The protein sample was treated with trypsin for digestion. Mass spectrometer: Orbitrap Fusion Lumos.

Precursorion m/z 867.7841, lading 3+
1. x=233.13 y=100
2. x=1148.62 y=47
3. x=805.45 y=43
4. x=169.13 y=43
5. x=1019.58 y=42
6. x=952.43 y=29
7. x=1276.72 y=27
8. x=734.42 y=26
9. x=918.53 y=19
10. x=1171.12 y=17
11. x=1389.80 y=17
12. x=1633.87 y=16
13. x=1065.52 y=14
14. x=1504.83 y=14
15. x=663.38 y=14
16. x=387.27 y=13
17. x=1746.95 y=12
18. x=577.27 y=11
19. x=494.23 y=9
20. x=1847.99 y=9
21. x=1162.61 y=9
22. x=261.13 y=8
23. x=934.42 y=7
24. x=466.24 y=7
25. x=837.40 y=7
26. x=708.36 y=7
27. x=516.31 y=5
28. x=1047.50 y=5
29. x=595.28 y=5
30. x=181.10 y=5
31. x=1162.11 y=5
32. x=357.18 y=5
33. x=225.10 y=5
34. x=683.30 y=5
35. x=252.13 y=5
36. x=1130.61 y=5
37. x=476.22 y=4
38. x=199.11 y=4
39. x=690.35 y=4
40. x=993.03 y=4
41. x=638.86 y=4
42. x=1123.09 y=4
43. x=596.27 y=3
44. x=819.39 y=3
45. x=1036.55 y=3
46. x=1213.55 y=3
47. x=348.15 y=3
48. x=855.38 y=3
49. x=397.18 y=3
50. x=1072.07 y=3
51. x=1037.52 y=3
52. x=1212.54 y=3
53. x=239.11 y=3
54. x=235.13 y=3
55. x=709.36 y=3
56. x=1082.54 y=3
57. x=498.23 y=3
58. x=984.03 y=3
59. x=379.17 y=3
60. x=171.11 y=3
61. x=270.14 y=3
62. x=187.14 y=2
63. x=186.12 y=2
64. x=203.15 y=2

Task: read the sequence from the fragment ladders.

Since the precursor at m/z 867.7841 has charge 3+, its neutral mass is 2600.330 Da.

y-ion ladder, read starting at the C-terminus, from H2O plus a proton (19.018):
y? 203.15: +184.13 = a gap that fits A + L/I (order open)
y? 387.27: +184.12 = a gap that fits A + L/I (order open)
y? 516.31: +129.04 = E
y? 663.38: +147.07 = F
y? 734.42: +71.04 = A
y? 805.45: +71.03 = A
y? 918.53: +113.08 = L/I
y? 1019.58: +101.05 = T
y? 1148.62: +129.04 = E
y? 1276.72: +128.10 = K
y? 1389.80: +113.08 = L/I
y? 1504.83: +115.03 = D
y? 1633.87: +129.04 = E
y? 1746.95: +113.08 = L/I
y? 1847.99: +101.04 = T
Intact peptide (MH+) less the final y ion: 753.35 = a gap of unknown composition

b ions: N-terminus first, starting mass one proton (1.007):
b2 261.13: +260.12 = a gap that fits L/I + M(+15.99), or P + Y (order open)
b? 1212.54: +951.41 = a gap of unknown composition

Between the cleavages of b 261.13 and y 1847.99, by the precursor mass: 493.23 = a gap of unknown composition

These singly charged ions give only part of the sequence: [260.12 Da][493.23 Da]TLEDLKETLAAFE[184.12 Da][184.13 Da]. L is written for L/I.

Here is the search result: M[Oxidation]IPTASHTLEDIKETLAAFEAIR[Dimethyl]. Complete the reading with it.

260.12: M[Oxidation]I, 260.119 by calculation
493.23: PTASH, 493.228 by calculation
184.12: AI, 184.121 by calculation
184.13: R[Dimethyl], 184.132 by calculation
Calculated mass 2600.352 Da; observed 2600.330 Da.

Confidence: fairly high
Ion assignments: 171.11 -> int. PT-CO, 181.10 -> int. PT-H2O, 186.12 -> y1-NH3+, 199.11 -> int. PT, 203.15 -> y1+, 225.10 -> int. SH, 233.13 -> a2+, 239.11 -> int. HT, 252.13 -> int. PTA-H2O, 261.13 -> b2+, 270.14 -> int. PTA, 348.15 -> int. AFE, 357.18 -> int. PTAS, 387.27 -> y3+, 397.18 -> int. TASH, 494.23 -> int. PTASH, 516.31 -> y4+, 595.28 -> int. PTASHT, 638.86 -> y11++, 663.38 -> y5+, 690.35 -> b7-CH4SO+, 734.42 -> y6+, 805.45 -> y7+, 918.53 -> y8+, 984.03 -> y17-H2O++, 993.03 -> y17++, 1019.58 -> y9+, 1036.55 -> y18++, 1072.07 -> y19++, 1130.61 -> y10-H2O+, 1148.62 -> y10+, 1162.11 -> y21-H2O++, 1162.61 -> y21-NH3++, 1171.12 -> y21++, 1212.54 -> b11+, 1213.55 -> b11+ M+1, 1276.72 -> y11+, 1389.80 -> y12+, 1504.83 -> y13+, 1633.87 -> y14+, 1746.95 -> y15+, 1847.99 -> y16+